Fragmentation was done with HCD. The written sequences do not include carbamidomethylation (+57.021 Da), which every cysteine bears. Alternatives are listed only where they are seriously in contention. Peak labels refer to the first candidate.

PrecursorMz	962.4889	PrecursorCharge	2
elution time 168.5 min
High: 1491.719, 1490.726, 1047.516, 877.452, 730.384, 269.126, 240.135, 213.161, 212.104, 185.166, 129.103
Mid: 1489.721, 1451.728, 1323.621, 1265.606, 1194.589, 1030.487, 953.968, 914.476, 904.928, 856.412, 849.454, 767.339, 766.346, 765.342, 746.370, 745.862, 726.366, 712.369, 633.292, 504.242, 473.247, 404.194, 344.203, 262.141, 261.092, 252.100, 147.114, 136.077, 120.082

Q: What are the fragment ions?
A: 120.082: F immonium; 185.166: a(2); 213.161: b(2); 261.092: int(ME); 262.141: y(2); 344.203: b(3); 473.247: b(4); 504.242: y(4); 633.292: y(5); 712.369: b(6)-H2O; 726.366: y(12)++; 730.384: b(6); 746.370: y(6); 849.454: a(7); 856.412: y(14)++; 877.452: b(7); 953.968: prec-NH3++; 1030.487: y(9)-NH3; 1047.516: y(9); 1194.589: y(10); 1323.621: y(11); 1451.728: y(12)

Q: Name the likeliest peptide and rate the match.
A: VLMEKEFPGFLENQKD (99%)

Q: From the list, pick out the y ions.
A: y2, y4, y5, y6, y9, y10, y11, y12 and y14.

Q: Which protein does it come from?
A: Protein S100-A10 (S100A10, P60903), residues 33 to 48.

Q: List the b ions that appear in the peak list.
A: b2, b3, b4, b6 and b7.